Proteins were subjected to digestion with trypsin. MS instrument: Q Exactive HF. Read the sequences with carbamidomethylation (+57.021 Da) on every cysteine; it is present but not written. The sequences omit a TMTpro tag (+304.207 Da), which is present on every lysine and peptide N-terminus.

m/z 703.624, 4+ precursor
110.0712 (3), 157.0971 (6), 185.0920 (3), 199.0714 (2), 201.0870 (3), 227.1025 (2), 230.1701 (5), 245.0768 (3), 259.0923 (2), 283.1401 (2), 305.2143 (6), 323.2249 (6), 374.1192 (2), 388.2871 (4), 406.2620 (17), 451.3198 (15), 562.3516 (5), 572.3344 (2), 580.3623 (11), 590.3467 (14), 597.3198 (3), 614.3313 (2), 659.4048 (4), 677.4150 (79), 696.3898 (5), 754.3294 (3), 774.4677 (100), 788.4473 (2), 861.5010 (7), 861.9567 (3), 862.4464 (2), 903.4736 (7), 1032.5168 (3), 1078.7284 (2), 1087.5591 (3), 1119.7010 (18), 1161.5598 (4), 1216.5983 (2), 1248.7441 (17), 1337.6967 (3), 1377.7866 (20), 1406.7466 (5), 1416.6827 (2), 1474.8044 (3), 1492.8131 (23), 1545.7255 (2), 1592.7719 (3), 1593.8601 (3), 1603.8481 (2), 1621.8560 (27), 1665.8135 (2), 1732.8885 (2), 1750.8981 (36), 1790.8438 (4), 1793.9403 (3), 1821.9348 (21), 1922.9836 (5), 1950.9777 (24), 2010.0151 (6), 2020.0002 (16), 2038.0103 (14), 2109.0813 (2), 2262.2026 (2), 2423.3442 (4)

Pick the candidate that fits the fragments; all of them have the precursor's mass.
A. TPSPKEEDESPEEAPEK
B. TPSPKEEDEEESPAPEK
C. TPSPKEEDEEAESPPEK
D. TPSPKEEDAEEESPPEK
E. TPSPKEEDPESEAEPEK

(C)
b and y ions matched to peaks: 12 for A, 12 for B, 16 for C, 14 for D and 10 for E.

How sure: firm
Explained peaks: 451.3198 (y1), 580.3623 (y2), 677.4150 (y3), 774.4677 (y4), 861.5010 (y5), 406.2620 (b1), 590.3467 (b3), 1119.7010 (b5), 1248.7441 (b6), 1377.7866 (b7), 1492.8131 (b8), 1621.8560 (b9), 1750.8981 (b10), 1821.9348 (b11), 1950.9777 (b12), 2038.0103 (b13), 659.4048 (y3-18), 1416.6827 (y10-18), 1545.7255 (y11-18), 572.3344 (b3-18), 1474.8044 (b8-18), 1603.8481 (b9-18), 1732.8885 (b10-18), 2020.0002 (b13-18), 562.3516 (a3), 1593.8601 (a9), 1793.9403 (a11), 1922.9836 (a12), 2010.0151 (a13), 157.0971 (internal-PS-28), 185.0920 (internal-PS), 201.0870 (internal-EA), 227.1025 (internal-PE), 245.0768 (internal-ED), 259.0923 (internal-EE), 374.1192 (internal-EED), 788.4473 (internal-PKEE), 903.4736 (internal-PKEED), 1032.5168 (internal-PKEEDE), 305.2143 (cleaved tag)